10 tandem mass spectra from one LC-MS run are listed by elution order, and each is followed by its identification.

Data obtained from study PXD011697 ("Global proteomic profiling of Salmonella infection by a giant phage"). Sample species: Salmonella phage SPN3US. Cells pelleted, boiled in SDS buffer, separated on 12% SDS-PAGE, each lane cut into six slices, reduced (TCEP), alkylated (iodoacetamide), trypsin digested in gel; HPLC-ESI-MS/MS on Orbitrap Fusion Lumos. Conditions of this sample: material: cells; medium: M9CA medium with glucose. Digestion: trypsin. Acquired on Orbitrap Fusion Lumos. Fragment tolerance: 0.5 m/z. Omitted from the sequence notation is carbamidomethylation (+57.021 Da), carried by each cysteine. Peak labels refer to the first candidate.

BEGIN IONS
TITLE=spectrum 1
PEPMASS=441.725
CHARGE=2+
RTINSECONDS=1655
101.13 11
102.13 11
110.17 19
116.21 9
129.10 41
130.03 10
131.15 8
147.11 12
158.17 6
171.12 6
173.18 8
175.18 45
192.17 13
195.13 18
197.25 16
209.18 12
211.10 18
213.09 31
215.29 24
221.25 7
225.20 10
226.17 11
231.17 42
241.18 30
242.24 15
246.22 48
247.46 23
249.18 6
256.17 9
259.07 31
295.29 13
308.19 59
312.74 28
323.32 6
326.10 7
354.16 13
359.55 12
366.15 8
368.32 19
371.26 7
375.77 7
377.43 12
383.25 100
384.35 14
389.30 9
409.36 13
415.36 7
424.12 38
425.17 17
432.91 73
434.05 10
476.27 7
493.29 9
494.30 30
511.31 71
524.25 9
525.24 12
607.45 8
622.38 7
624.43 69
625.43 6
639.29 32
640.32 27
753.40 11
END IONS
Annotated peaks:
| m/z | ion |
|---|---|
| 110.17 | imm H |
| 158.17 | y1-NH3 |
| 175.18 | y1 |
| 231.17 | a2 |
| 241.18 | b2-H2O |
| 246.22 | y2 |
| 256.17 | y4++ |
| 259.07 | b2 |
| 312.74 | y5++ |
| 354.16 | b3-H2O |
| 366.15 | y3-NH3 |
| 377.43 | y6++ |
| 383.25 | y3 |
| 384.35 | y3 iso1 |
| 432.91 | precursor-H2O++ |
| 511.31 | y4 |
| 607.45 | y5-NH3 |
| 624.43 | y5 |
| 625.43 | y5 iso1 |
| 753.40 | y6 |
Hits:
1. EELQHAR	0.99
Residues the ladder does not order: none

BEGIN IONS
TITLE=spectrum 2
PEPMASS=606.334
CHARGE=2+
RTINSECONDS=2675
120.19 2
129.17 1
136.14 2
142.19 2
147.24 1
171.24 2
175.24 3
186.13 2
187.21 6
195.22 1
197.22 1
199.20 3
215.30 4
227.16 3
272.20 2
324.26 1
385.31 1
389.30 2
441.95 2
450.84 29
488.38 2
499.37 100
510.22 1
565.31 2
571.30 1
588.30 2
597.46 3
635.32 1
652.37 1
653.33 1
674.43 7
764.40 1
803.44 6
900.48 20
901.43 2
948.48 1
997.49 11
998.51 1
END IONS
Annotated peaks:
| m/z | ion |
|---|---|
| 175.24 | y1 |
| 187.21 | a2 |
| 215.30 | b2 |
| 389.30 | y3 |
| 450.84 | y8++ |
| 488.38 | y4 |
| 499.37 | y9++ |
| 597.46 | precursor-H2O++ |
| 674.43 | y6 |
| 803.44 | y7 |
| 900.48 | y8 |
| 901.43 | y8 iso1 |
| 997.49 | y9 |
| 998.51 | y9 iso1 |
Hits:
1. ITPPEGEVITR	0.99
Residues the ladder does not order: I1-T2, G6-E7, I9-T10

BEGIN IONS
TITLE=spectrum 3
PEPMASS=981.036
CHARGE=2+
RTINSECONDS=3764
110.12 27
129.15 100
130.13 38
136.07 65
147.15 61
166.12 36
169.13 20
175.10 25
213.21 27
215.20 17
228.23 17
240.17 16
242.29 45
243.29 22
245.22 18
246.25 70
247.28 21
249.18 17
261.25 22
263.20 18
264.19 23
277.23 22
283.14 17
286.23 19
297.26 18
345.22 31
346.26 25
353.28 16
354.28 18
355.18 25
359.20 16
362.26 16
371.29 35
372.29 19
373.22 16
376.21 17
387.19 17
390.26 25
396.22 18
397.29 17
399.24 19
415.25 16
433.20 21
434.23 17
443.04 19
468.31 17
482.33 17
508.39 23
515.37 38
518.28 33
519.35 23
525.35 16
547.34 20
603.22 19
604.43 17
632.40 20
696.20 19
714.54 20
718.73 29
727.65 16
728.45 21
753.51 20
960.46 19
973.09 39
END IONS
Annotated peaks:
| m/z | ion |
|---|---|
| 129.15 | y1-H2O |
| 136.07 | imm Y |
| 147.15 | y1 |
| 228.23 | y2-H2O |
| 242.29 | b2 |
| 246.25 | y2 |
| 345.22 | y3 |
| 353.28 | b3-H2O |
| 354.28 | b3-NH3 |
| 371.29 | b3 |
| 508.39 | y4 |
| 518.28 | b4 |
Hits:
1. LKEFLKDETYSVYVVK	0.90
Source protein: Putative GCN5-related N-acetyltransferase (SPN3US_0104, G5DEJ7)
Species: Salmonella phage
Residues the ladder does not order: L1-K2, L5-V12

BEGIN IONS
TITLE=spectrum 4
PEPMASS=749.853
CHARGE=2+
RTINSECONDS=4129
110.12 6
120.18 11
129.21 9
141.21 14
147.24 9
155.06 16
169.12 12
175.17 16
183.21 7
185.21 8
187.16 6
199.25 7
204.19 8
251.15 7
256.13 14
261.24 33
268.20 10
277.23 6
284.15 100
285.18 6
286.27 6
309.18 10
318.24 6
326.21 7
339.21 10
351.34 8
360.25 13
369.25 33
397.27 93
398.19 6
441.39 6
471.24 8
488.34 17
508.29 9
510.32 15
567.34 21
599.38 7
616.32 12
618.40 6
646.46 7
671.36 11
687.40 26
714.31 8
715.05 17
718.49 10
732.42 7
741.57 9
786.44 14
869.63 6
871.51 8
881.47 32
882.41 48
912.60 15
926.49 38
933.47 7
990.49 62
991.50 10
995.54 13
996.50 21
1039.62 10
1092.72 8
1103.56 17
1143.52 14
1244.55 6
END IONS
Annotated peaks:
| m/z | ion |
|---|---|
| 120.18 | imm F |
| 141.21 | a2 |
| 169.12 | b2 |
| 175.17 | y1 |
| 256.13 | b3 |
| 339.21 | b4-H2O |
| 441.39 | y7++ |
| 508.29 | y4 |
| 618.40 | b6 |
| 671.36 | y5 |
| 687.40 | a7 |
| 714.31 | y12++ |
| 881.47 | y7 |
| 995.54 | y8 |
Hits:
1. APSTFNPLYSMDR	0.90
Residues the ladder does not order: T4-F5, P7-L8, S10-D12

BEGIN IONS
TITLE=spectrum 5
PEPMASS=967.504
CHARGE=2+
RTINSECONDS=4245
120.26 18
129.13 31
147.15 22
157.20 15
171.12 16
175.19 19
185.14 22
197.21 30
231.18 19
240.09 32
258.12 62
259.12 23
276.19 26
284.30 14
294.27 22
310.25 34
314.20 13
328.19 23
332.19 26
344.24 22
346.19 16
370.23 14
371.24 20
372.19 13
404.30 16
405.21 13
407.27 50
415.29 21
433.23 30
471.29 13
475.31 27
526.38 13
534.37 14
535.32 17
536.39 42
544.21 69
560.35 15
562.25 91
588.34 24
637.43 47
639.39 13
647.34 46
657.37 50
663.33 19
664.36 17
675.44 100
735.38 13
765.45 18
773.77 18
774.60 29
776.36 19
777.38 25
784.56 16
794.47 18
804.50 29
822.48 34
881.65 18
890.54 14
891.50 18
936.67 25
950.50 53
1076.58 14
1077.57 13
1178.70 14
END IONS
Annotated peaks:
| m/z | ion |
|---|---|
| 157.20 | y1-H2O |
| 171.12 | b2-H2O |
| 175.19 | y1 |
| 258.12 | b3-H2O |
| 276.19 | b3 |
| 371.24 | b4-H2O |
| 404.30 | y3 |
| 535.32 | y4 |
| 663.33 | y5 |
| 776.36 | y6 |
Hits:
1. TSSLPSGQTSVLLQMTQR	0.90
Residues the ladder does not order: T1-S3, L4-L12, T16-Q17

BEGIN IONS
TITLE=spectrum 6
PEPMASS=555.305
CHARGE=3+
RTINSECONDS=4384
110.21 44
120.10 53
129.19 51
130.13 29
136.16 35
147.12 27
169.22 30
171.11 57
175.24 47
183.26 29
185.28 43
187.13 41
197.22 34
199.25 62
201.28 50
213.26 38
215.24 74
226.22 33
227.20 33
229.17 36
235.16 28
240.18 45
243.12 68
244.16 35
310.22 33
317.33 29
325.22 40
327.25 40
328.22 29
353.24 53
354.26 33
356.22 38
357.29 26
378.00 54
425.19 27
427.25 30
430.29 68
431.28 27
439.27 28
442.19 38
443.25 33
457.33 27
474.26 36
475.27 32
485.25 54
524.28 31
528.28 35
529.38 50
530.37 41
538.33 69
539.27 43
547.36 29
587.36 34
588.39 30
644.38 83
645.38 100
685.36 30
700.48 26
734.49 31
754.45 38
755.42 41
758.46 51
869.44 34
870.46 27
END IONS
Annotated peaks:
| m/z | ion |
|---|---|
| 175.24 | y1 |
| 215.24 | a2 |
| 235.16 | b4++ |
| 243.12 | b2 |
| 317.33 | y3 |
| 356.22 | b3 |
| 378.00 | y7++ |
| 430.29 | y4 |
| 431.28 | y4 iso1 |
| 529.38 | y5 |
| 754.45 | y7 |
| 869.44 | y8 |
Hits:
1. LELIDPNDPQVIAAR	0.99
Residues the ladder does not order: L1-E2, D5-N7, P9-Q10

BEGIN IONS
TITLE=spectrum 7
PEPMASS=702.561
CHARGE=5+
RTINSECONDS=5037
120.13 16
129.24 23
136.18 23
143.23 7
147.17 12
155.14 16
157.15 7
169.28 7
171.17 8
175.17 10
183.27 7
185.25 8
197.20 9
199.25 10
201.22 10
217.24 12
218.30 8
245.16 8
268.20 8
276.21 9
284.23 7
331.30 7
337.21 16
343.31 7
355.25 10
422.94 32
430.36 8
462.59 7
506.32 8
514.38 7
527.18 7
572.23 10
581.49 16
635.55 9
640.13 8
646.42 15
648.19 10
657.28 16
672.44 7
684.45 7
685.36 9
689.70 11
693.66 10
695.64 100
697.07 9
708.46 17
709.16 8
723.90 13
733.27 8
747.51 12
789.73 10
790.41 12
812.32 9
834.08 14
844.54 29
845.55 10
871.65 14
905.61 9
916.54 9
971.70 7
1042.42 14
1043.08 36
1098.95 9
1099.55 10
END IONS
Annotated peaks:
| m/z | ion |
|---|---|
| 120.13 | imm F |
| 129.24 | y1-H2O |
| 136.18 | imm Y |
| 143.23 | b2 |
| 147.17 | y1 |
| 201.22 | y2-NH3 |
| 331.30 | y3 |
| 422.94 | y8++ |
| 430.36 | y4 |
| 640.13 | b11++ |
| 646.42 | y6 |
| 657.28 | b16+++ or y13++ |
| 695.64 | b17+++ |
| 708.46 | b12++ |
| 733.27 | b18+++ |
| 747.51 | y7 |
| 844.54 | y8 |
| 845.55 | y8 iso1 |
| 871.65 | b14++ |
| 1042.42 | b17++ |
| 1098.95 | b18++ |
Hits:
1. AAFKPTYDRLDHYYLNDIPGLSNPTSEVLAK	0.90
Residues the ladder does not order: F3-D11, L15-D17, P19-N23, S26-E27, L29-A30

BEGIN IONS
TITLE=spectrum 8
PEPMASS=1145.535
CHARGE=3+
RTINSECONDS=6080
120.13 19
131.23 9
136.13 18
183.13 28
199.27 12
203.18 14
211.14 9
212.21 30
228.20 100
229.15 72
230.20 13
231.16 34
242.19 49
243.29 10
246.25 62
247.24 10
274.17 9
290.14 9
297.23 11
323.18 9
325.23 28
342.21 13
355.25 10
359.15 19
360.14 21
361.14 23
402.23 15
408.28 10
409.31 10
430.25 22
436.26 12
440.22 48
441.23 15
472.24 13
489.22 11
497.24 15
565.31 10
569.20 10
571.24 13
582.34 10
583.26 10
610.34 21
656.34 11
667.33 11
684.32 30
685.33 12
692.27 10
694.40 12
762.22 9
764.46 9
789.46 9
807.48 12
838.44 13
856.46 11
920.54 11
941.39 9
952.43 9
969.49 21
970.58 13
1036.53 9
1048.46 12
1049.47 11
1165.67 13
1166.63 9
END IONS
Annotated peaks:
| m/z | ion |
|---|---|
| 120.13 | imm F |
| 136.13 | imm Y |
| 203.18 | a2 |
| 228.20 | y2-H2O |
| 231.16 | b2 |
| 246.25 | y2 |
| 342.21 | y3-NH3 or b3-H2O |
| 359.15 | y3 |
| 360.14 | b3 |
| 472.24 | y4 |
| 571.24 | b5 |
| 656.34 | a6 |
| 667.33 | b6-NH3 |
| 684.32 | b6 |
| 685.33 | b6 iso1 |
| 856.46 | b8 |
| 952.43 | b9-NH3 |
| 969.49 | b9 |
| 970.58 | b9 iso1 |
| 1165.67 | y11 |
| 1166.63 | y11 iso1 |
Hits:
1. TEEPNIDGICLQCEAFYNDPITHSGTLLQV	0.90
Source protein: 5' nucleotidase, deoxy (Pyrimidine), cytosolic type C protein (NT5C) (SPN3US_0248, G5DEZ1)
Species: Salmonella phage
Residues the ladder does not order: T1-E2, P4-N5, D7-G8, C10-D19, P20-T26, Q29-V30

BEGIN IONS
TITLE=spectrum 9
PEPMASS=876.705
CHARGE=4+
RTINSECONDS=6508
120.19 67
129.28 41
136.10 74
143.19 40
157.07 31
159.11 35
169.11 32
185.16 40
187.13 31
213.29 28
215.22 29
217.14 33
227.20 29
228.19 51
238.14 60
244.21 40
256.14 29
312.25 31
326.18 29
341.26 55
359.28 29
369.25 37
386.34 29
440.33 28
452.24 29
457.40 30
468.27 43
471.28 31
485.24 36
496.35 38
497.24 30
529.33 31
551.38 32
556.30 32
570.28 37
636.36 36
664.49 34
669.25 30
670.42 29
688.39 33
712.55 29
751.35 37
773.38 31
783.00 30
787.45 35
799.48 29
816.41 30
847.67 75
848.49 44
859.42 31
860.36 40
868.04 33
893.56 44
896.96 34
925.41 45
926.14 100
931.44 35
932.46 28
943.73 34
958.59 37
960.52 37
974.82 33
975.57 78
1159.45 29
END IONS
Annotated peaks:
| m/z | ion |
|---|---|
| 120.19 | imm F |
| 136.10 | imm Y |
| 143.19 | a2 |
| 159.11 | imm W |
| 228.19 | b3 |
| 386.34 | a4 |
| 452.24 | y4 |
| 485.24 | b5 |
| 556.30 | b6 |
| 636.36 | y6 |
| 669.25 | b7 |
| 688.39 | y21+++ |
| 751.35 | y7 |
| 773.38 | y24+++ |
| 847.67 | y17++ or b17-H2O++ |
| 896.96 | y18++ |
| 925.41 | y19++ |
| 960.52 | b9 |
| 1159.45 | y24++ |
Hits:
1. AVGWAALQYVQPGTIVGVGTGSTAAHFIDALGTM[Oxidation]K	0.90
Residues the ladder does not order: A1-G3, W4-A5, Q8-Y9, V10-Q11, P12-T14, I15-V16, V18-I28, A30-L31, G32-K35

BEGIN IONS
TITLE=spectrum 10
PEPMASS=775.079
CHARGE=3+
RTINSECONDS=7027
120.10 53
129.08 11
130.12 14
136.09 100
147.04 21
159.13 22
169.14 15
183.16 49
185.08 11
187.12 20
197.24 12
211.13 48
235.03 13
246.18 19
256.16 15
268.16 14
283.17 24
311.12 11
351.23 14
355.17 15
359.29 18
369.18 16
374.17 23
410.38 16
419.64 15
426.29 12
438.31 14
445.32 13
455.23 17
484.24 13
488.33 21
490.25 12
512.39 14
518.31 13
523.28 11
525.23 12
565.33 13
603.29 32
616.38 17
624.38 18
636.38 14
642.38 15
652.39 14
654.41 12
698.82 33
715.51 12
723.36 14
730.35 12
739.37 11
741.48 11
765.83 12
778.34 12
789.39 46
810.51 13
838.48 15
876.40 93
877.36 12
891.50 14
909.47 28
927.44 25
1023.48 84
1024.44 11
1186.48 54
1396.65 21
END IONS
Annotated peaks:
| m/z | ion |
|---|---|
| 120.10 | imm F |
| 129.08 | y1-H2O |
| 136.09 | imm Y |
| 147.04 | y1 |
| 159.13 | imm W |
| 169.14 | b2-H2O |
| 187.12 | b2 |
| 246.18 | y2 |
| 256.16 | b3-H2O |
| 359.29 | y3 |
| 455.23 | b10-H2O++ |
| 484.24 | b5 |
| 488.33 | y4 |
| 512.39 | y8++ |
| 523.28 | b6-H2O |
| 603.29 | y5 |
| 624.38 | b7-H2O |
| 642.38 | b7 |
| 698.82 | y11++ |
| 715.51 | b14-H2O++ |
| 789.39 | y6 |
| 838.48 | b9-H2O |
| 876.40 | y7 |
| 877.36 | y7 iso1 |
| 909.47 | b10-H2O or b17-H2O++ |
| 927.44 | b10 |
| 1023.48 | y8 |
| 1186.48 | y9 |
| 1396.65 | y11 |
Hits:
1. VSSPIGTITAPLYFSWDELVK	0.99
Source protein: Putative virion structural protein 2 (SPN3US_0048, G5DEE1)
Species: Salmonella phage
Residues the ladder does not order: V1-S2, S3-I5, G6-T7, I8-A10, P11-L12